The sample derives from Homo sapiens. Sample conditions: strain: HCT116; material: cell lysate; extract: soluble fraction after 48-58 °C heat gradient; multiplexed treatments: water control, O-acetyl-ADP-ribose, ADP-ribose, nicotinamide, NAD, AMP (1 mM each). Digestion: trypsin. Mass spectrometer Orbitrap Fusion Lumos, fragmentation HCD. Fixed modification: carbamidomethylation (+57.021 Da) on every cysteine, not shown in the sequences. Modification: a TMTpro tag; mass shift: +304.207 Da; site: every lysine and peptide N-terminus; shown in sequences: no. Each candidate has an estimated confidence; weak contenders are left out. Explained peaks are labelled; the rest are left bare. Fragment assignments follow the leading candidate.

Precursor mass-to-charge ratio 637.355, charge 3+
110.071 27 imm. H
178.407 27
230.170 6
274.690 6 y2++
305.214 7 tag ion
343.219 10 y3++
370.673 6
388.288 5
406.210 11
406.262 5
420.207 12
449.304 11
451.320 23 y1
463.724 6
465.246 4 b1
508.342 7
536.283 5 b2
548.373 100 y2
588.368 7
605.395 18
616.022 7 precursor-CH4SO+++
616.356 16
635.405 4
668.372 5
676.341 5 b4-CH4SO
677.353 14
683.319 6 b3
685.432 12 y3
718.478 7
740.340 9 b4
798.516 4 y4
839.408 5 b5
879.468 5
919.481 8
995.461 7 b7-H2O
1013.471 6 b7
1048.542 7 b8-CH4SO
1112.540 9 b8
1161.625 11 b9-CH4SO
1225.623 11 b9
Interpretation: CAM(+15.99)GVSSVIHPK
Match confidence: 99%
Close rivals: none in contention
Mods: oxidation on M3; Molecular formula: C70[13C]14H142N18[15N]4O23S2; Calculated monoisotopic mass: 1909.0411 Da; Intensity explained: 61%; Backbone bonds with an ion: 10 of 11; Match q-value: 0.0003; Measured neutral mass: 1909.043 Da; Residues the ladder does not order: none